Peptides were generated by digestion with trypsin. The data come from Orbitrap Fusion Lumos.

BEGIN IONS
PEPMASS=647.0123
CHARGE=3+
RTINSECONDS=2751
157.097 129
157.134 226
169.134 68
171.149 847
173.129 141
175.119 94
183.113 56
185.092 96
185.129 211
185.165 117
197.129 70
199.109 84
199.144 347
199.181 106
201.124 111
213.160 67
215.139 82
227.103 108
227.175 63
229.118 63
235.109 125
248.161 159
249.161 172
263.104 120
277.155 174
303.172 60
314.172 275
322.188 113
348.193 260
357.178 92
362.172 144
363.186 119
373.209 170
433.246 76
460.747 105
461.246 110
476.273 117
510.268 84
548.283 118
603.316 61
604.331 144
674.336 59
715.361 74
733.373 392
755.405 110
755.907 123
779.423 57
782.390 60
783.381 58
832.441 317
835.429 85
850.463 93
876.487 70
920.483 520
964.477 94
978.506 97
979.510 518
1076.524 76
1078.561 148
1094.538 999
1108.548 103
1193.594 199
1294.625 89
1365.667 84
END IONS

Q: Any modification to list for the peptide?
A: Yep: deamidation on N8.

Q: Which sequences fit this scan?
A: ALYLIATN(deam)GTPELAHPEK
Confidence: 99%
Alternatives: none close

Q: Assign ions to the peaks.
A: 157.13 a2 | 185.13 b2 | 314.17 int. ELA | 322.19 int. LAH | 348.19 b3 | 373.21 y3 | 460.75 y8^2 | 461.25 y8^2 iso1 | 510.27 y4 | 548.28 int. PELAH | 674.34 y13-18^2 | 832.44 b16^2 | 920.48 y8 | 1078.56 y10 | 1294.63 y12 | 1365.67 y13

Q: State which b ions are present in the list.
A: b2, b3 and b16.

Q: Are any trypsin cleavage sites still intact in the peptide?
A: No.